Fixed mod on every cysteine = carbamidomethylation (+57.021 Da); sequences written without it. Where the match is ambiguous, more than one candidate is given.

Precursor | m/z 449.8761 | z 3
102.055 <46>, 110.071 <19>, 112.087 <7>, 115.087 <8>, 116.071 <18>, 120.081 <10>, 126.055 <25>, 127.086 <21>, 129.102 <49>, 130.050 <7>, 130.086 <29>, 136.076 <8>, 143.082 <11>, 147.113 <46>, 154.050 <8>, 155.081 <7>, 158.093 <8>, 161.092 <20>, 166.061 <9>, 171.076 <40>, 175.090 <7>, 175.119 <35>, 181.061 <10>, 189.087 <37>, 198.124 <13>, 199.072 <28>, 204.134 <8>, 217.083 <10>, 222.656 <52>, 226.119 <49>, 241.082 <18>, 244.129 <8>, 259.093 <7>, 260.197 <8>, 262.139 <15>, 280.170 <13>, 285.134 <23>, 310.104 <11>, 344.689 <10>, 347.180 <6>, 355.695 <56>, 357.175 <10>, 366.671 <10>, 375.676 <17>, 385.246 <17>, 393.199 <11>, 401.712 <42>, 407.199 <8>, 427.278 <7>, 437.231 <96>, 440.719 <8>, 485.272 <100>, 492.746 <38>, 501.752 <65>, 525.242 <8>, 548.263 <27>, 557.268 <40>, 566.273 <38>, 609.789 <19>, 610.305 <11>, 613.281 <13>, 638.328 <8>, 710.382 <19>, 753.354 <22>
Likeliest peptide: ESEEANEDLRR (99%)
Molecular formula: C52H86N18O24 | Calculated mass: 1346.6062 Da | Precursor error: +0.2 ppm | Intensity explained: 43% | Observed mass: 1346.606 Da
Peaks accounted for:
102.055 → a1
112.087 → Imm-R-NH3
158.093 → y1-NH3
175.119 → y1
189.087 → a2
199.072 → b2-H2O
217.083 → b2
222.656 → y3++
241.082 → EE-H2O internal
259.093 → EE internal
280.170 → y4++
344.689 → y5++
393.199 → y6-NH3++
401.712 → y6++
427.278 → y3-NH3
437.231 → y7++
492.746 → y8-H2O++
501.752 → y8++
557.268 → y9-H2O++
566.273 → y9++
609.789 → y10++

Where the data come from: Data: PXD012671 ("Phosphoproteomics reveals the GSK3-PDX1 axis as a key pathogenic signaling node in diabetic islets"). The study's record names Homo sapiens and Mus musculus. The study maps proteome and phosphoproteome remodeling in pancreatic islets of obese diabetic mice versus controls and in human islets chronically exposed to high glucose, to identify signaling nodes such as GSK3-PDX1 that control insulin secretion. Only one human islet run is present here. Experimental condition: material: pancreatic islets. Peptides were generated by digestion with trypsin. The measurements used Q Exactive as the mass spectrometer and HCD for fragmentation.